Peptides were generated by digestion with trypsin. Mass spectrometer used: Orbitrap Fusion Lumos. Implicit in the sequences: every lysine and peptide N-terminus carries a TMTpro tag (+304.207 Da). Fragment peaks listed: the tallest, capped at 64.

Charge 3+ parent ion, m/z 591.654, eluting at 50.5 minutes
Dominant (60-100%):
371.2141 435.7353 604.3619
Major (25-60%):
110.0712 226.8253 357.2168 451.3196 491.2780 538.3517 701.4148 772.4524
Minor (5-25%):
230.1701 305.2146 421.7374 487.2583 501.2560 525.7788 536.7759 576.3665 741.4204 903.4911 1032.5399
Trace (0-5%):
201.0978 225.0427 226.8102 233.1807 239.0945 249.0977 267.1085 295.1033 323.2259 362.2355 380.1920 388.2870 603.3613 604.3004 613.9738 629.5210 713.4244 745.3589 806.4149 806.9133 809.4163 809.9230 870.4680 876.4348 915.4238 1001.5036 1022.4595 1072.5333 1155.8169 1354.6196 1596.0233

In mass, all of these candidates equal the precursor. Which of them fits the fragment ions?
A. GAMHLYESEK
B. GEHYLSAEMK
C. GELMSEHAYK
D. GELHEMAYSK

Candidate D: GELHEMAYSK. b and y ions matched to peaks: 2 for A, 3 for B, 4 for C and 17 for D.

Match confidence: confident
Peak annotations: imm H = 110.07 | int(HE-H2O) = 249.10 | int(HE) = 267.11 | whole tag = 305.21 | b1 = 362.24 | b4^2 = 371.21 | int(ELH) = 380.19 | b5^2 = 435.74 | y1 = 451.32 | b2 = 491.28 | b6^2 = 501.26 | b7^2 = 536.78 | y2 = 538.35 | a3 = 576.37 | b3 = 604.36 | y3 = 701.41 | a4 = 713.42 | b4 = 741.42 | y4 = 772.45 | b5 = 870.47 | y5 = 903.49 | b6 = 1001.50 | y6 = 1032.54 | b7 = 1072.53